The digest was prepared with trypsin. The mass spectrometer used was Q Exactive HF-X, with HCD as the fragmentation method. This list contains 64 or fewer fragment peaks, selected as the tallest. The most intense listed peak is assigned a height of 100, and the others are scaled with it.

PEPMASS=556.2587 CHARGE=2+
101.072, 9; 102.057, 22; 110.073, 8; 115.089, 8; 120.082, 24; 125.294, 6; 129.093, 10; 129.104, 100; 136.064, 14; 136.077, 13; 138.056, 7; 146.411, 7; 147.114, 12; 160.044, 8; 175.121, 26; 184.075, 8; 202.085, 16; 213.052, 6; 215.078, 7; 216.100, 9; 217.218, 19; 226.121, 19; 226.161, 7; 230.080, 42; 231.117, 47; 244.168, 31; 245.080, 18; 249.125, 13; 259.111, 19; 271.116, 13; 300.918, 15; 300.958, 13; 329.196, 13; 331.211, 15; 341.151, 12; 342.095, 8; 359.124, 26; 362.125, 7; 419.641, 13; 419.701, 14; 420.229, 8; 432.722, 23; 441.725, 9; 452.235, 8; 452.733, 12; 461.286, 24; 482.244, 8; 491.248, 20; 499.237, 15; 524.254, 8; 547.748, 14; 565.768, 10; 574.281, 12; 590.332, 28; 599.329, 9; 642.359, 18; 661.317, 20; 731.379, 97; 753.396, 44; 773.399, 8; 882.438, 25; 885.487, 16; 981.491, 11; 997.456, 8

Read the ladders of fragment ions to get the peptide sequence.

In neutral form, the 2+ precursor at m/z 556.2587 has a mass of 1110.503 Da.

Take water plus a proton (19.018) as the start and read the y series from the C-terminus:
y1 175.121: +156.103 = R
y? 461.286: +286.165 = a gap of unknown composition
y? 590.332: +129.046 = E
y? 753.396: +163.064 = Y
y? 882.438: +129.042 = E
y? 997.456: +115.018 = D
Last y ion to whole peptide (MH+): 114.05 = N

The b-ion series, read from the N-terminus, with a start of 1.007 (one proton):
b2 230.080: +229.073 = a mass that would fit D + N
b3 359.124: +129.044 = E

Together the steps give NDEYE<286.165>R, with each open stretch written as its mass.

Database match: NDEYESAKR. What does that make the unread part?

The gap of 286.165 is SAK, calculated 286.164.
Its calculated mass is 1110.494 Da, and the precursor gives 1110.503.

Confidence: 99%
Peaks accounted for: y1 175.12 | y4 461.29 | y5 590.33 | y6 753.40 | y7 882.44 | y7++ 441.73 | y8 997.46 | y8++ 499.24 | b2 230.08 | b3 359.12 | y7-H2O++ 432.72 | b2-NH3 213.05 | b3-NH3 342.10 | a2 202.09 | precursor-NH3++ 547.75 | Imm-E 102.06 | Imm-Y 136.08